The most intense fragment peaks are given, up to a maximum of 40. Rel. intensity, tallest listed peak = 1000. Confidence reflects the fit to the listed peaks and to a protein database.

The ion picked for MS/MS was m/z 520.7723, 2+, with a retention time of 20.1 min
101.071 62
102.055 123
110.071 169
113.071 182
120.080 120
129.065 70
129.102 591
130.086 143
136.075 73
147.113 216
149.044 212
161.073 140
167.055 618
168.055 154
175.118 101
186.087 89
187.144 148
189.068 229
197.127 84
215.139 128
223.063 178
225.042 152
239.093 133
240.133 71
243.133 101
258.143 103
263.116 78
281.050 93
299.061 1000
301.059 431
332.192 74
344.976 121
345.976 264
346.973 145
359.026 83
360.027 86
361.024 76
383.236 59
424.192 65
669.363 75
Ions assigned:
* 147.113 = y1
* 383.236 = y3
* 669.363 = y6
* 243.133 = b2
* 129.102 = y1-H2O
* 130.086 = y1-NH3
* 102.055 = a1
* 215.139 = a2
* 110.071 = imm H
Proposed peptide: [+27.9949]-TLEANTHVK (very low, 25%) / other (medium, 75%)
Measured neutral mass: 1039.530 Da

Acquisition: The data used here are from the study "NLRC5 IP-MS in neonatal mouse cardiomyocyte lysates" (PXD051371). Sample origin: Mus musculus. The digesting enzyme was trypsin. These are HCD spectra acquired on Q Exactive HF.